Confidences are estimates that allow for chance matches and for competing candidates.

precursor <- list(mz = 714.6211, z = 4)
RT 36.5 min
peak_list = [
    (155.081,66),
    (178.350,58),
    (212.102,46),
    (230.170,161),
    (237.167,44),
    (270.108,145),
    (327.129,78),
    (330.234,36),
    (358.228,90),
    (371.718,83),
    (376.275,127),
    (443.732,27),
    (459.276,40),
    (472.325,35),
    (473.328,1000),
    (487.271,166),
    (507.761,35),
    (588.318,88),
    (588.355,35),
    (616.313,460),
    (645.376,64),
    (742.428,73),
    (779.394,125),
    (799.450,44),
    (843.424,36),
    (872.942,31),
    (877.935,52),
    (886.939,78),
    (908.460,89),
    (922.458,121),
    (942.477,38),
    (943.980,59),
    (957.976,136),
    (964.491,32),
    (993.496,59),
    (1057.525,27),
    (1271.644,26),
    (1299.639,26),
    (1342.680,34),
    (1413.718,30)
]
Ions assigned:
376.28 → y1
473.33 → y2
237.17 → y2²⁺
588.36 → y3
645.38 → y4
742.43 → y5
371.72 → y5²⁺
799.45 → y6
1413.72 → y13
358.23 → b1
487.27 → b2
616.31 → b3
964.49 → b7
779.39 → b12²⁺
843.42 → b13²⁺
886.94 → b14²⁺
922.46 → b15²⁺
957.98 → b16²⁺
993.50 → b17²⁺
1057.53 → b19²⁺
877.94 → b14-H2O²⁺
330.23 → a1
459.28 → a2
588.32 → a3
155.08 → int. PG
212.10 → int. GPG
270.11 → int. PGD
327.13 → int. GPGD
230.17 → intact tag
Best candidate: [+229.1629]-QEEPPPGPQRPDQSAAAAGPGDPK[+229.1629]
Estimated probability: 99%
Other candidates: none in contention
Formula: C117[13C]8H197N33[15N]2O41 | Precursor error: -2.2 ppm | Matched intensity: 89% | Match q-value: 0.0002 | From protein: Telomerase RNA component interacting RNase (TRIR, Q9BQ61) | Position in protein: 81-104 | Taxon: Homo sapiens | Precursor neutral mass: 2854.455 Da

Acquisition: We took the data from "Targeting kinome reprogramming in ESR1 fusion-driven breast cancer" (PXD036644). Species listed for the study: Homo sapiens and Mus musculus. Sample conditions: material: patient-derived xenograft tumor; clinical group: ER-positive breast cancer; fraction: 05. Protein cleavage by trypsin. The peptide ions were fragmented by HCD; the mass spectrometer was LTQ Orbitrap.